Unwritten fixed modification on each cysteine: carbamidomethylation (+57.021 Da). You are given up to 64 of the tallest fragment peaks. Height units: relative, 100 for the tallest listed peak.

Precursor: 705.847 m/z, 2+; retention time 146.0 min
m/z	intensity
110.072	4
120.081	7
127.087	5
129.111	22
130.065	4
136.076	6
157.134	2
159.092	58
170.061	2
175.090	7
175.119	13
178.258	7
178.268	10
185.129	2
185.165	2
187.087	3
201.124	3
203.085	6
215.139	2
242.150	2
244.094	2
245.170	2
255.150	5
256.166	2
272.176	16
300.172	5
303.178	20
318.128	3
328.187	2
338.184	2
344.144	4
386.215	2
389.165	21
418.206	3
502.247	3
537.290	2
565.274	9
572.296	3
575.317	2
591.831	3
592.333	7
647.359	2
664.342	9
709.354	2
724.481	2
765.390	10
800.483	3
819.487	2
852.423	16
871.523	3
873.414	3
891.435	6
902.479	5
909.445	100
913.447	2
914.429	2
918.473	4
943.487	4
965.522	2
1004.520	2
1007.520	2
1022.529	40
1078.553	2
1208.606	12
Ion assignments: 175.119 y1, 303.178 y3, 418.206 y4, 565.274 y5, 664.342 y6, 765.390 y7, 852.423 y8, 909.445 y9, 1022.529 y10, 1208.606 y11, 203.085 b2, 389.165 b3, 502.247 b4, 891.435 y9-H2O, 1004.520 y10-H2O, 175.090 a2, 201.124 internal-TV, 244.094 internal-DGA, 272.176 internal-WL-CO, 300.172 internal-WL, 318.128 internal-MW, 120.081 immonium F, 159.092 immonium W
Leading candidate: AMWLGSTVFDGAR
Probability correct: 99%
Next best: n/a
PTMs: none
Formula: C63H95N17O18S
Monoisotopic mass: 1409.6762 Da
Intensity explained: 71%
Observed mass: 1409.679 Da
Peptide ends: one end was not made by the enzyme
Residues whose order the peaks leave open: A1-M2, G11-A12

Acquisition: Taxon: Rhizobium etli CFN 42. Sample details: strain: CFN42; material: free-living cells; setting: free-living culture; time: 6 h growth; medium: minimal medium with ammonium chloride and succinate. Cleavage enzyme: trypsin. Instrument and fragmentation method: LTQ, HCD.